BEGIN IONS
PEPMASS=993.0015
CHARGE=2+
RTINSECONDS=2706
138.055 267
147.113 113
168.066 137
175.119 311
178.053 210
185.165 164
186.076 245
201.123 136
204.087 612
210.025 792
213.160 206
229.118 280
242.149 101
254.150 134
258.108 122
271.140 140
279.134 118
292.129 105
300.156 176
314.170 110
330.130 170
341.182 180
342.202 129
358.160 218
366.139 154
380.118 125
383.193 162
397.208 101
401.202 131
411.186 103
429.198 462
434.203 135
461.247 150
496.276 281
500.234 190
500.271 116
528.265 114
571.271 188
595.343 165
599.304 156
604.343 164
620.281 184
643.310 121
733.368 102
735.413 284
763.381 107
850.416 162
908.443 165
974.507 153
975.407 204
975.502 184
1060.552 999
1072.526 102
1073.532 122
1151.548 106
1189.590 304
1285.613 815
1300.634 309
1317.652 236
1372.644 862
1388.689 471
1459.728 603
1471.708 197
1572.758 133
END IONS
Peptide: VLEATVSPDQNELQSAQR (99%)
Modified residues: none
Formula: C82H137N25O32
Calculated monoisotopic mass: 1983.9861 Da
Share of listed intensity explained: 27%
Bond coverage: 9 of 17
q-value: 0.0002
Organism: Porites lobata
Precursor neutral mass: 1983.988 Da
Residues whose order the peaks leave open: V1-L2, P8-D9, Q10-Q14, S15-Q17
What each peak is: 1372.644 = y_12+, 1285.613 = y_11+, 175.119 = y_1+, 496.276 = b_5-H2O+, 213.160 = b_2+, 1471.708 = y_13+, 595.343 = b_6-H2O+, 185.165 = a_2+, 461.247 = y_4+, 1572.758 = y_14+, 401.202 = EATV internal, 342.202 = b_3+, 1073.532 = y_9+, 643.310 = y_11++, 528.265 = y_9-H2O++, 314.170 = LEA internal

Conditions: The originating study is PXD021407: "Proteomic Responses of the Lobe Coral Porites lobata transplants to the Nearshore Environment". Taxon: Porites lobata. Conditions of this sample: material: coral fragment; extract: host S9 post-mitochondrial protein fraction, tryptic digest. Proteins were proteolysed with trypsin. Run on Q Exactive, fragmented with HCD.